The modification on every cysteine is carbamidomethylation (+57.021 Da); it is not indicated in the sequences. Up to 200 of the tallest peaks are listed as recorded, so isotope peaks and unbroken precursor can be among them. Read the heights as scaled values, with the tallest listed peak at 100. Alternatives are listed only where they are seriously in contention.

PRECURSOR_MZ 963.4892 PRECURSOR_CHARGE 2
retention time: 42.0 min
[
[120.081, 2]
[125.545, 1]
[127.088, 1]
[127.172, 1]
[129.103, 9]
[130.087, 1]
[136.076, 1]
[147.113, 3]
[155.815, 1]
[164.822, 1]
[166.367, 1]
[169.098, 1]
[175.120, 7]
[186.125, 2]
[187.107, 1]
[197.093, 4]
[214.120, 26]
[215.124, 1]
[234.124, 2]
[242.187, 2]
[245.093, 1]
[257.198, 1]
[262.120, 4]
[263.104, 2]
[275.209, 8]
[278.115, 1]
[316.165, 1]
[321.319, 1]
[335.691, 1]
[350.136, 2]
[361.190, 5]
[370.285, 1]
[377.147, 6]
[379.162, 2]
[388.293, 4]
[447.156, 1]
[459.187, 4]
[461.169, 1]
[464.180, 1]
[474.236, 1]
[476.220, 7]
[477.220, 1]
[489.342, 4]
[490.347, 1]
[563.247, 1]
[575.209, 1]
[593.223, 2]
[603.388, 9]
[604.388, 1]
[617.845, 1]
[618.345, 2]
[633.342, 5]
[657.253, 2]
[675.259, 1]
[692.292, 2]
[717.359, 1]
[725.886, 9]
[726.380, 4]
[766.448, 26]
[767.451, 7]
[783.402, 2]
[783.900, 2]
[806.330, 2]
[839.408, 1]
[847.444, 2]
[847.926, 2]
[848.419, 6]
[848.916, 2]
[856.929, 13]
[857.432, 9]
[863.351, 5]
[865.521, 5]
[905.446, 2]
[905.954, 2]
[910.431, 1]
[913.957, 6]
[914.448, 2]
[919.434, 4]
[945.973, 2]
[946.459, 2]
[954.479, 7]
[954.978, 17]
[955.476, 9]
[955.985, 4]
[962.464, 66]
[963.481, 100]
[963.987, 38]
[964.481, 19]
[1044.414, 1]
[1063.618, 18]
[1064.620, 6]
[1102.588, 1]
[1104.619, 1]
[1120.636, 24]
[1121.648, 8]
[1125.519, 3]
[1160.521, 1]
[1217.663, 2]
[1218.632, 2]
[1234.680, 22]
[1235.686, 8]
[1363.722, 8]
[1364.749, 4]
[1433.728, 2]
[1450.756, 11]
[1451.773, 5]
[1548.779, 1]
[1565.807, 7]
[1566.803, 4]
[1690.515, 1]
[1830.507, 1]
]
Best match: VNFDSENGPTVYNTLKK - 99%
Cleavages seen: 15 of 16
From protein: Protein tyrosine phosphatase domain-containing protein 1 (PTPDC1, A2A3K4)
Protein positions: 717-733
Protein's organism: Homo sapiens
Precursor neutral mass: 1924.964 Da
Order not fixed by the main ion series: P9-T10
Assigned peaks:
immonium F 120.08
y1-18 129.10
y1-17 130.09
immonium Y 136.08
y1 147.11
a2 186.13
b2-17 197.09
b2 214.12
b2 iso1 215.12
int NF-28 234.12
int LK 242.19
y2-18 257.20
int NF 262.12
int FD 263.10
y2 275.21
int YN 278.12
int FDS 350.14
b3 361.19
y3-18 370.29
int NFD 377.15
int YNT 379.16
y3 388.29
b4-17 459.19
int NFDS 464.18
b4 476.22
b4 iso1 477.22
y4 489.34
y4 iso1 490.35
b5 563.25
y5 603.39
y5 iso1 604.39
y11(2+) 617.85
y11(2+) iso1 618.35
b6-17 675.26
b6 692.29
y13-17(2+) 717.36
y13(2+) 725.89
y6 766.45
y6 iso1 767.45
y14(2+) 783.40
y14(2+) iso1 783.90
b7 806.33
y15-18(2+) 847.93
y15-17(2+) 848.42
y15-17(2+) iso1 848.92
y15(2+) 856.93
y15(2+) iso1 857.43
b8 863.35
y7 865.52
y16-17(2+) 905.45
y16-17(2+) iso1 905.95
y16(2+) 913.96
precursor-18(2+) 954.48
precursor-17(2+) 954.98
precursor-17(2+) iso1 955.48
precursor-17(2+) iso2 955.99
precursor(2+) 963.48
precursor(2+) iso1 963.99
precursor(2+) iso2 964.48
b10-17 1044.41
y9 1063.62
y9 iso1 1064.62
y10 1120.64
y10 iso1 1121.65
b11 1160.52
y11-17 1217.66
y11 1234.68
y11 iso1 1235.69
y12 1363.72
y13-17 1433.73
y13 1450.76
y14-17 1548.78
y14 1565.81
y14 iso1 1566.80

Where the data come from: The analysed material came from Homo sapiens. The peptides come from proteins digested with trypsin. The fragments were produced by HCD.